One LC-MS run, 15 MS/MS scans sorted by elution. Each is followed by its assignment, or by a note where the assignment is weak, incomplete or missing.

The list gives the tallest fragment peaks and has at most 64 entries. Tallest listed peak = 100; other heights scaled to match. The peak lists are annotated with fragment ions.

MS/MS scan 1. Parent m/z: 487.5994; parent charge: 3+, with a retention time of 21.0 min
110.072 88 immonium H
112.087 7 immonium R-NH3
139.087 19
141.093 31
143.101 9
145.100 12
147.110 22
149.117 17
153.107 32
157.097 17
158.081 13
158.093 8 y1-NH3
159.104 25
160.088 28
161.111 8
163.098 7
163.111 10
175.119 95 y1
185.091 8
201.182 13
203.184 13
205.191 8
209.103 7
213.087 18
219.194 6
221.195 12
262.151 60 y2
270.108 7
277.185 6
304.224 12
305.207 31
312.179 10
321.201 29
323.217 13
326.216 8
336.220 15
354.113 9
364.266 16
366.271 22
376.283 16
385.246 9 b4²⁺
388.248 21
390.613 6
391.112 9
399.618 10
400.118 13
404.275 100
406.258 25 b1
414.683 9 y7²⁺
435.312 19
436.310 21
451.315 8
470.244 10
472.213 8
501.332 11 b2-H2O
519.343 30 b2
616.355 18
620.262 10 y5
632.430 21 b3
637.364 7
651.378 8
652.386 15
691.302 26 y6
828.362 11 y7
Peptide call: (itraq8)-TIIHAENDSR at M+1 0.99
Modified residues: an iTRAQ 8-plex tag on the N-terminus
Molecular formula: C54[13C]7H102N19[15N]O21
Protein: Putative transmembrane protein (C7M84_000225, A0A3R7PBL6)
Protein positions: 112-121
Measured neutral mass: 1459.776 Da (M+1 peak)

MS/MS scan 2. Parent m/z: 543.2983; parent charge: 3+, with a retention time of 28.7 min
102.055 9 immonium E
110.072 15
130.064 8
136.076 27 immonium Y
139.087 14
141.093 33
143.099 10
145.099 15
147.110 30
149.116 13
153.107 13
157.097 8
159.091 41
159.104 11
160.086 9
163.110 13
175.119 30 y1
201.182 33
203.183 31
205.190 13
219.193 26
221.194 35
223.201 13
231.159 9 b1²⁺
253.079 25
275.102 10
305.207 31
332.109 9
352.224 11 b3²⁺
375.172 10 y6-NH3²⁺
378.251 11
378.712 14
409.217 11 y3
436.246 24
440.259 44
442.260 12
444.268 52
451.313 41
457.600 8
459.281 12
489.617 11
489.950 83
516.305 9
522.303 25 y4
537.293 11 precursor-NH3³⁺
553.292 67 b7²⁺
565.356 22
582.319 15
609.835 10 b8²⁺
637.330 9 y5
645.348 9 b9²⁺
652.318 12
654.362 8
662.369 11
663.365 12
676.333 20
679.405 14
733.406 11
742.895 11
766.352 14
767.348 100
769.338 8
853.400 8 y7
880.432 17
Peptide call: (itraq8)-RIEASEDIAYR at M+1 0.99
Modified residues: an iTRAQ 8-plex tag on the N-terminus
Molecular formula: C63[13C]7H115N20[15N]O23
Measured neutral mass: 1626.873 Da (M+1 peak)

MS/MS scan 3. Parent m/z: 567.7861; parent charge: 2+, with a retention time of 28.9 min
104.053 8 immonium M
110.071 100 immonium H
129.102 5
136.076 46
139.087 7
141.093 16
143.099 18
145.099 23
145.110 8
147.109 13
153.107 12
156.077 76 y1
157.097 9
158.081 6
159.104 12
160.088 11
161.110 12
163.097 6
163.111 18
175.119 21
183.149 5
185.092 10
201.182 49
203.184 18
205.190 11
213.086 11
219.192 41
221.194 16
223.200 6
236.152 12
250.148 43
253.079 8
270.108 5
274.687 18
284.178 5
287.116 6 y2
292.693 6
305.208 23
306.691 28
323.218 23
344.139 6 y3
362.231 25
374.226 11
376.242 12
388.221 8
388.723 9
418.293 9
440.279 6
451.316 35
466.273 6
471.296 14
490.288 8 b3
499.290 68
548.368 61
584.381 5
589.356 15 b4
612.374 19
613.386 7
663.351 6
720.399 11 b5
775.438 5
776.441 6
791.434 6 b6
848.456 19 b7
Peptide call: (itraq8)-AGGVMAGMH 0.99
Modified residues: an iTRAQ 8-plex tag on the N-terminus
Molecular formula: C40[13C]7H79N14[15N]O13S2
Protein: Putative aminopeptidase W07G4.4 (C7M84_016655, A0A3R7M2D5)
Protein positions: 186-194
Measured neutral mass: 1133.558 Da

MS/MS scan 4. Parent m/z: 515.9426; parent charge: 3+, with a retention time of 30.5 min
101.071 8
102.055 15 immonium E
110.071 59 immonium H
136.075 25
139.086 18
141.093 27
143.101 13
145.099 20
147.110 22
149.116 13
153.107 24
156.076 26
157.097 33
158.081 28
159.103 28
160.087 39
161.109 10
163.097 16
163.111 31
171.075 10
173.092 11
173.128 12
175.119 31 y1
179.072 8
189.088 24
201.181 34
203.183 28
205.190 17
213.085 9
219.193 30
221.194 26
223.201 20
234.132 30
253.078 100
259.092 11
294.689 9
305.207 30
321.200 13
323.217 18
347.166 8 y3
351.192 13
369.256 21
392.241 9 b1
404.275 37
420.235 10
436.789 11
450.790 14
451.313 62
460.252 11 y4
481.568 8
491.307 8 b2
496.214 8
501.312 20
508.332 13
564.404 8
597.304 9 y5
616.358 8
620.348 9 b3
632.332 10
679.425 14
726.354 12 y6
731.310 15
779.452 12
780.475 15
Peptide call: (itraq8)-SVETVEHLGDR 0.90
Modified residues: an iTRAQ 8-plex tag on the N-terminus
Molecular formula: C58[13C]7H108N19[15N]O23
Protein: Xanthine dehydrogenase (C7M84_013571, A0A3R7NW33)
Protein positions: 97-107
Measured neutral mass: 1544.806 Da

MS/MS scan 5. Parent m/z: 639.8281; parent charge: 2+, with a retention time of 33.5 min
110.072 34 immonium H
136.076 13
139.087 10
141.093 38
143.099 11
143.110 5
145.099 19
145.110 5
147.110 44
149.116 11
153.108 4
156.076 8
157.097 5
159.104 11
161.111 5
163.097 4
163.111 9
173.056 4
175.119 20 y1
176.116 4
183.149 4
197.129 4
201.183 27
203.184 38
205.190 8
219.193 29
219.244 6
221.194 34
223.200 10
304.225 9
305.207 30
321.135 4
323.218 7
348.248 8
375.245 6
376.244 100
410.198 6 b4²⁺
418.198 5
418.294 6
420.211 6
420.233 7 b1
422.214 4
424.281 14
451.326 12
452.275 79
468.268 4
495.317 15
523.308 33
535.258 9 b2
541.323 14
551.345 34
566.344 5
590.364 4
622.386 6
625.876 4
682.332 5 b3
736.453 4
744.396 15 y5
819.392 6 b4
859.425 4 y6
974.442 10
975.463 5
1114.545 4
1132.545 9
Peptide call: (itraq8)-DDFHVWR 0.50
Measured neutral mass: 1277.642 Da

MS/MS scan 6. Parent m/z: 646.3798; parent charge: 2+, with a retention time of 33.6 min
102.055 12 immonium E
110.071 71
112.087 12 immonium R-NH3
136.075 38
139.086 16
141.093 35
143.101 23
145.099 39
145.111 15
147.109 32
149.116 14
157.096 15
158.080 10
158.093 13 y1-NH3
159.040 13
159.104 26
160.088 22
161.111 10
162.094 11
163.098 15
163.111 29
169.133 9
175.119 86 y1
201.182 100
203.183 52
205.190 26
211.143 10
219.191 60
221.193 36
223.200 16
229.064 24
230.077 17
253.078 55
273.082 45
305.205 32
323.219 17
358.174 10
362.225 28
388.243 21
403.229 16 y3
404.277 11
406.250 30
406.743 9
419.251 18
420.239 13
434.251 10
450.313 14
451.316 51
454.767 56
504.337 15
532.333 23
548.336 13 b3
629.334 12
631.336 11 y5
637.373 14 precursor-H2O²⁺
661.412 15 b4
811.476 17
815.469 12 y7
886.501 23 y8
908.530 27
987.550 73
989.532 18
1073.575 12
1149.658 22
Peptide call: (itraq8)-TAAIVEVER 0.85
Modified residues: an iTRAQ 8-plex tag on the N-terminus
Molecular formula: C49[13C]7H98N15[15N]O18
Protein: Putative basement membrane-specific heparan sulfate proteoglycan core protein isoform X11 (C7M84_005268, A0A3R7SUV3)
Protein positions: 984-992
Measured neutral mass: 1290.745 Da

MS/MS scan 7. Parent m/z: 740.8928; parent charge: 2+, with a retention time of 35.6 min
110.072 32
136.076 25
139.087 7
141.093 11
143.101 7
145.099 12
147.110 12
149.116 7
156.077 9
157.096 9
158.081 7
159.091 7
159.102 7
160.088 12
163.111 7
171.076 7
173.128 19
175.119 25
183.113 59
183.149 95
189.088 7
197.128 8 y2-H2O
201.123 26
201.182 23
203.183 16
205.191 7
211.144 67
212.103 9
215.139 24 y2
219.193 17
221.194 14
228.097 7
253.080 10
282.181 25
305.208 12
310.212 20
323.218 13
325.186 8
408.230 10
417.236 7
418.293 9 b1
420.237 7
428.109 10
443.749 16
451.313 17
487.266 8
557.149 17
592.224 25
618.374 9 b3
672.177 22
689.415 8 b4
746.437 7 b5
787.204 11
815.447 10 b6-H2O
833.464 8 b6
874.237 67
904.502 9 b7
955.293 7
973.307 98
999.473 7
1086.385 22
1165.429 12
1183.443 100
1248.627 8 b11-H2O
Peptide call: (itraq8)-LEAAGSASSSTVP 0.90
Modified residues: an iTRAQ 8-plex tag on the N-terminus
Molecular formula: C55[13C]7H105N16[15N]O24
Protein: Coatomer subunit beta' (C7M84_003845, A0A423TM28)
Protein positions: 951-963
Measured neutral mass: 1479.771 Da

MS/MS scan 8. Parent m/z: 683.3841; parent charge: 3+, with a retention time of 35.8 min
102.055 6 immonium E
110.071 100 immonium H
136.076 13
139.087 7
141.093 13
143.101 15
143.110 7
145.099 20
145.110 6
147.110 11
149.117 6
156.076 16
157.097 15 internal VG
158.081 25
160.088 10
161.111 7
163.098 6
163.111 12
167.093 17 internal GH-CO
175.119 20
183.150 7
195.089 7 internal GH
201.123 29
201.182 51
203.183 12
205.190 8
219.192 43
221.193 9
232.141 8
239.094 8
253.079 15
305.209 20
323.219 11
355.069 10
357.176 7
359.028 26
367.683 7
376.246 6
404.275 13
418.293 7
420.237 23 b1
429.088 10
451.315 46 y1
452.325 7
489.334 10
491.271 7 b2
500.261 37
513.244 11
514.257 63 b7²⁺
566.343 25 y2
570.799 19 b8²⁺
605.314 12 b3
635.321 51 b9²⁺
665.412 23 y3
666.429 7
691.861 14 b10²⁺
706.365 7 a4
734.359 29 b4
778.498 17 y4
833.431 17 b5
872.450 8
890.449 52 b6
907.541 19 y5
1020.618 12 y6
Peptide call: (itraq8)-DANEVGHLELVDK(itraq8) at M+1 0.99
Modified residues: an iTRAQ 8-plex tag on the N-terminus and an iTRAQ 8-plex tag on K13
Molecular formula: C75[13C]14H147N23[15N]2O29
Measured neutral mass: 2047.130 Da (M+1 peak)

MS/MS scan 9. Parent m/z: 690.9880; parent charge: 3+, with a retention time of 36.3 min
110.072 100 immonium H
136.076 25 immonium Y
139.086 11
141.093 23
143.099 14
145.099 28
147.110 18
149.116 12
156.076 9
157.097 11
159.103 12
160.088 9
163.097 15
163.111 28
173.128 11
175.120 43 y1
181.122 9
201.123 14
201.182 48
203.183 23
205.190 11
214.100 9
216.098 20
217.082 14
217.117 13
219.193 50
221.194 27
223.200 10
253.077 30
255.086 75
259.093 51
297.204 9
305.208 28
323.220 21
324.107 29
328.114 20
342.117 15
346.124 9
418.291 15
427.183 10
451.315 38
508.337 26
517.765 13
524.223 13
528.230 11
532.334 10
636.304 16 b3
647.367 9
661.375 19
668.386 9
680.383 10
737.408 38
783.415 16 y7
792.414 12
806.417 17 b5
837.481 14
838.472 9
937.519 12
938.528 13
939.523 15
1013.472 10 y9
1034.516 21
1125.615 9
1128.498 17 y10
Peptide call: (itraq8)-GC(cam)NLGHDDDGGLYAFR 0.60
Measured neutral mass: 2069.942 Da

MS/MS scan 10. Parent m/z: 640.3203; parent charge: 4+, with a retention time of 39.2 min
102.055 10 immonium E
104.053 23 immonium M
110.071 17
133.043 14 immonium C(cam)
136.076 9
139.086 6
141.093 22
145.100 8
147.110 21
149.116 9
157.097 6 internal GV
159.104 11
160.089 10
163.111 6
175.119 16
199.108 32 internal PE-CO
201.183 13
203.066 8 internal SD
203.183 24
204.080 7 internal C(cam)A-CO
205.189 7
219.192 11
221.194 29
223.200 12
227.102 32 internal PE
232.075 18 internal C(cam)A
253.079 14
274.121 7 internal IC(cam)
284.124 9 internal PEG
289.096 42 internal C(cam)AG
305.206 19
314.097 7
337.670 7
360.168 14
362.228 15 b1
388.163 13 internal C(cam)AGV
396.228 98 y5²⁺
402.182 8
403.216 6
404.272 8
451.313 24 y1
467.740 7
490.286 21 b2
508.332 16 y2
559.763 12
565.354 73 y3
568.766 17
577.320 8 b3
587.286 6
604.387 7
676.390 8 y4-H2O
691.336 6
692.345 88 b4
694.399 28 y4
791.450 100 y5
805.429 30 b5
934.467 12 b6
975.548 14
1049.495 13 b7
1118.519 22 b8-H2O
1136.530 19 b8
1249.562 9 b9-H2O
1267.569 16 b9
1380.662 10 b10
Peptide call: (itraq8)-GQSDIEDSMIC(cam)AGVPEGGK(itraq8) 0.99
Modified residues: an iTRAQ 8-plex tag on the N-terminus, carbamidomethylation on C11 and an iTRAQ 8-plex tag on K19
Molecular formula: C92[13C]14H176N28[15N]2O38S2
Measured neutral mass: 2557.252 Da

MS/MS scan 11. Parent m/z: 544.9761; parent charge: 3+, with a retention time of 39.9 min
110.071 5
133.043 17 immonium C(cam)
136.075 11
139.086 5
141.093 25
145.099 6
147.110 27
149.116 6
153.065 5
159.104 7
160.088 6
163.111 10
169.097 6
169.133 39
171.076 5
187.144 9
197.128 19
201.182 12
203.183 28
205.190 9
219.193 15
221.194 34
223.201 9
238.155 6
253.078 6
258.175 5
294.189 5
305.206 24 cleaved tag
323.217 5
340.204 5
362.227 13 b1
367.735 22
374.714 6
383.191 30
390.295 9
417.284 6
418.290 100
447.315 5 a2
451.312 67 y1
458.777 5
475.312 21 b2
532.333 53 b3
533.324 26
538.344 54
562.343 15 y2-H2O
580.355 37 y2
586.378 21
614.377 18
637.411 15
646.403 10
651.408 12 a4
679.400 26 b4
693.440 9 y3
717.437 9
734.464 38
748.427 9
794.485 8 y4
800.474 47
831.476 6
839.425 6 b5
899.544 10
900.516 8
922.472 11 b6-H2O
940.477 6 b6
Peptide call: (itraq8)-GLGFC(cam)TLEK(itraq8) 0.99
Modified residues: an iTRAQ 8-plex tag on the N-terminus, carbamidomethylation on C5 and an iTRAQ 8-plex tag on K9
Molecular formula: C59[13C]14H121N17[15N]2O20S
Protein: Xanthine dehydrogenase (C7M84_013571, A0A3R7NW33)
Protein positions: 1146-1154
Measured neutral mass: 1631.906 Da

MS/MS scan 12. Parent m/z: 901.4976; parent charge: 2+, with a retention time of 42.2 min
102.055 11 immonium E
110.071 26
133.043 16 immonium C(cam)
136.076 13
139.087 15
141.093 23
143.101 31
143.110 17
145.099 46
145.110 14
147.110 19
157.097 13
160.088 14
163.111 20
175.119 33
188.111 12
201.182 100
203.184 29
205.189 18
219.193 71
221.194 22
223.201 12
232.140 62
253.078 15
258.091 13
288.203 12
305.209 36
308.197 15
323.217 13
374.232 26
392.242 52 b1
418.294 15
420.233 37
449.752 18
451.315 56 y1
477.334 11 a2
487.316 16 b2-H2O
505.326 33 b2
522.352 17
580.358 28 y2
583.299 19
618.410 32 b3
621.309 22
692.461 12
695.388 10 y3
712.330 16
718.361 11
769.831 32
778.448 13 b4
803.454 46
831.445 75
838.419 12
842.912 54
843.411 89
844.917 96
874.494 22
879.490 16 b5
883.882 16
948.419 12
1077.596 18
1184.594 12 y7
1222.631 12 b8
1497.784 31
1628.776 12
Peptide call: (itraq8)-SILC(cam)TVEDEK(itraq8) 0.99
Modified residues: an iTRAQ 8-plex tag on the N-terminus, carbamidomethylation on C4 and an iTRAQ 8-plex tag on K10
Molecular formula: C63[13C]14H132N18[15N]2O26S
Protein: Elongation factor 1-delta protein (C7M84_015318, A0A3R7LWV0)
Protein positions: 310-319
Measured neutral mass: 1800.981 Da

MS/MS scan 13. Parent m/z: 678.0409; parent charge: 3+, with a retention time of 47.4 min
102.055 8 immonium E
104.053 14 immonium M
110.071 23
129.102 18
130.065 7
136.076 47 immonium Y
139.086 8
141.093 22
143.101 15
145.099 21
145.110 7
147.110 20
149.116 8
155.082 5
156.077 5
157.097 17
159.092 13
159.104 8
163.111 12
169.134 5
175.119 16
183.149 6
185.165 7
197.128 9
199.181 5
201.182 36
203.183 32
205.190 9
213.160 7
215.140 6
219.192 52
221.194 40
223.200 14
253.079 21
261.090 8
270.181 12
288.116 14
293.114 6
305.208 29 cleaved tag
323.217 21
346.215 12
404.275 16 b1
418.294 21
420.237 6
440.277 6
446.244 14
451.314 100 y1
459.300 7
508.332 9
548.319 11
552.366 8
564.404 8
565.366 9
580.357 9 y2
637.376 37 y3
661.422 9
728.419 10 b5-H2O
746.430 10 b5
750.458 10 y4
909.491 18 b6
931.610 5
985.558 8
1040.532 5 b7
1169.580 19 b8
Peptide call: (itraq8)-VGSPTYMEILGEK(itraq8) 0.99
Modified residues: an iTRAQ 8-plex tag on the N-terminus and an iTRAQ 8-plex tag on K13
Molecular formula: C77[13C]14H150N20[15N]2O27S
Protein: Leucine rich repeat only protein 3 (A0A2R3SJZ5)
Protein positions: 318-330
Measured neutral mass: 2031.101 Da

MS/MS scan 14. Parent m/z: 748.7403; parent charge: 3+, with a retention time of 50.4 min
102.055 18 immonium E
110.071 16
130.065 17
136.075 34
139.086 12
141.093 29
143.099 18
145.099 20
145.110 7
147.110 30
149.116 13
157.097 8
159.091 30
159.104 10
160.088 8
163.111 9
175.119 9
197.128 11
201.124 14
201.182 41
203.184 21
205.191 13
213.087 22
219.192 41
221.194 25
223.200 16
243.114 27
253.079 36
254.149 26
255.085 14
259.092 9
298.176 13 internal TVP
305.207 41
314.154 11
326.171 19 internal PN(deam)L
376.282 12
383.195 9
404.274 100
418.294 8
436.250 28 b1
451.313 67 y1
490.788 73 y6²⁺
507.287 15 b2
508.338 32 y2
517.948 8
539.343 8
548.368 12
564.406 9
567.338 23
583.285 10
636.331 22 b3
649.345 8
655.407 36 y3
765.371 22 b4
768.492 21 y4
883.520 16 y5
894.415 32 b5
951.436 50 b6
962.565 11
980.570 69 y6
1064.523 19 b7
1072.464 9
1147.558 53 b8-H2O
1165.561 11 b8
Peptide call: (itraq8)-MAEEEGLTVPN(deam)LFGK(itraq8) 0.90
Modified residues: an iTRAQ 8-plex tag on the N-terminus, deamidation on N11 and an iTRAQ 8-plex tag on K15
Molecular formula: C86[13C]14H162N22[15N]2O31S
Protein: Uncharacterized protein (C7M84_007933, A0A3R7SSY1)
Protein positions: 96-110
Measured neutral mass: 2243.199 Da

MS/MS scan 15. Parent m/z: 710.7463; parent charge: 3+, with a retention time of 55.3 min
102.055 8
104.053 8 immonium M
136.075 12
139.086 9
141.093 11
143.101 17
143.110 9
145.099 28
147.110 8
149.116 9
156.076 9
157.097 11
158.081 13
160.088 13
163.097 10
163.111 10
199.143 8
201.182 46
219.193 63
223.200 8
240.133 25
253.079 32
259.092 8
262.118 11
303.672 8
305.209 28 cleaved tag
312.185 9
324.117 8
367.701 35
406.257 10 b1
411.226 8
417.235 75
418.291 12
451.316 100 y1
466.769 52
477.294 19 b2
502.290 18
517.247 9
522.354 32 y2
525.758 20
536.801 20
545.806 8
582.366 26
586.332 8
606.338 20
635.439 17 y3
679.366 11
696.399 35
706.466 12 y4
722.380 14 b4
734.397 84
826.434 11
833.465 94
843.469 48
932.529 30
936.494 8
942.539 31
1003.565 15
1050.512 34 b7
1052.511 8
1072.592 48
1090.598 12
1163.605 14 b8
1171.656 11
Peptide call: (itraq8)-TAMNVNDIFLAIAK(itraq8) at M+1 0.99
Modified residues: an iTRAQ 8-plex tag on the N-terminus and an iTRAQ 8-plex tag on K14
Molecular formula: C82[13C]14H161N23[15N]2O26S
Measured neutral mass: 2129.217 Da (M+1 peak)

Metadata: Sample source (organism): Penaeus vannamei. Sample details: material: hepatopancreas; treatment: white spot syndrome virus infection; time: 12 h post infection. Peptides were generated by digestion with trypsin. Instrument | Q Exactive HF.